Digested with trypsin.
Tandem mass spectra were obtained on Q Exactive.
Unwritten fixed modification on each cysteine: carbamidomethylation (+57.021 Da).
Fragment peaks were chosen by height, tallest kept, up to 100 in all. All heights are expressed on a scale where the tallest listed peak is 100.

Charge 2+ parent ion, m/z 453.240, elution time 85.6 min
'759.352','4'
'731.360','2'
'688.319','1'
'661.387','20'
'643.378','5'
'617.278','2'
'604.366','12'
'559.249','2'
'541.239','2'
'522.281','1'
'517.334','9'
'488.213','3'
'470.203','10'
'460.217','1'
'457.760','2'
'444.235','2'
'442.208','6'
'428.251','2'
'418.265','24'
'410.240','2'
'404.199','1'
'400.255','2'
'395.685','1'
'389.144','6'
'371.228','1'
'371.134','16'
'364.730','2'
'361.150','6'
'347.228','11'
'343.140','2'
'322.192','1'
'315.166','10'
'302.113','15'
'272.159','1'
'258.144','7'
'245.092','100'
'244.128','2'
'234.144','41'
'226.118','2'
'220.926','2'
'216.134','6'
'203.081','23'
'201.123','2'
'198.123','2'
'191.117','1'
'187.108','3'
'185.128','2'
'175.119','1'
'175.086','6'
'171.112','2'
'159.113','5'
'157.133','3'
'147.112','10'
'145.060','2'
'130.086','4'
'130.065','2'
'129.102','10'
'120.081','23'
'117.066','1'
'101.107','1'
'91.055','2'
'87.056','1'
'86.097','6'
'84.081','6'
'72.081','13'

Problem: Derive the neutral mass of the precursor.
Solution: Subtract 1.00728 from the m/z and multiply the result by 2: 904.465 Da.

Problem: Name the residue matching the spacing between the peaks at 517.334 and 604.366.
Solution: Measured gap 87.032 versus residue mass 87.032: a match to serine (S).

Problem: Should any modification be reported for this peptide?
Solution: Yes, report acetylation on the N-terminus.

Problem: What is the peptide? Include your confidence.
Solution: [Acetyl]-MAGSGLSIK
Confidence: 85%
Also possible: [Acetyl]-MAGSGLISK (5%)

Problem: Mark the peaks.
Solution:
  245.09 b(2)
  661.39 y(7)
  371.13 b(4)-H2O
  302.11 b(3)
  604.37 y(6)
  347.23 y(3)
  147.11 y(1)
  129.10 y(1)-H2O
  315.17 internal GSGL
  517.33 y(5)
  258.14 internal SGL
  84.08 immonium K-NH3
  86.10 immonium L/I
  389.14 b(4)
  643.38 y(7)-H2O
  130.09 y(1)-NH3
  541.24 b(6)-H2O
  201.12 internal LS
  444.24 p-H2O^2
  559.25 b(6)
  145.06 internal GS
  171.11 internal GL
  371.23 internal GLSI
  322.19 y(7)-H2O^2
  117.07 internal GS-CO
  101.11 immonium K